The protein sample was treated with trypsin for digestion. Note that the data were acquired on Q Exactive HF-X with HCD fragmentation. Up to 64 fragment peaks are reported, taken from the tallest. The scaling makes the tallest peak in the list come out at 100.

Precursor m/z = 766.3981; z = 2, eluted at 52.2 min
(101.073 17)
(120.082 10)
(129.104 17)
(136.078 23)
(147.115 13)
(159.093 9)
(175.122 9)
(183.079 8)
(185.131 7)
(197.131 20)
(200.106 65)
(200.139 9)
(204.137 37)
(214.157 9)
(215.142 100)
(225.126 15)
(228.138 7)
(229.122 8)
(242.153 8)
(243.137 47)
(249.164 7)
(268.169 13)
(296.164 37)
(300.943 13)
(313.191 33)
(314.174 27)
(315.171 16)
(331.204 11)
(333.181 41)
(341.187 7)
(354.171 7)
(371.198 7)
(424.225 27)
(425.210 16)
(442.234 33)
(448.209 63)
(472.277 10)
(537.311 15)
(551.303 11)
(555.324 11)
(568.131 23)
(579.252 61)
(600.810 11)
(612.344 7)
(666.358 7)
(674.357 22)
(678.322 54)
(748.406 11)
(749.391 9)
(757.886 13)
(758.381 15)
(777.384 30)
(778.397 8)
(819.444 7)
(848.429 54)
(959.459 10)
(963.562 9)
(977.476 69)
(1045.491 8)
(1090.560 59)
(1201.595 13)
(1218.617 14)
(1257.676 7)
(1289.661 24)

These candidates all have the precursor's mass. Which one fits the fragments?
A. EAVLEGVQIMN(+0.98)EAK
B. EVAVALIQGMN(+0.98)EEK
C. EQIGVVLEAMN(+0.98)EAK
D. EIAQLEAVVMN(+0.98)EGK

D
b and y ion matches: 2 for A, 2 for B, 2 for C and 16 for D.

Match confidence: secure
Matched peaks:
mz,ion
147.12,y1
204.14,y2
333.18,y3
448.21,y4
579.25,y5
678.32,y6
777.38,y7
848.43,y8
977.48,y9
1090.56,y10
1218.62,y11
1289.66,y12
243.14,b2
314.17,b3
442.23,b4
555.32,b5
129.10,y1-H2O
315.17,y3-H2O
959.46,y9-H2O
1201.60,y11-NH3
600.81,y11-H2O^2+
225.13,b2-H2O
296.16,b3-H2O
424.23,b4-H2O
425.21,b4-NH3
537.31,b5-H2O
666.36,b6-H2O
215.14,a2
757.89,precursor-NH3^2+
185.13,internal IA
200.11,internal AQ
214.16,internal QL-CO
242.15,internal QL
313.19,internal IAQ
371.20,internal QLE
101.07,immonium Q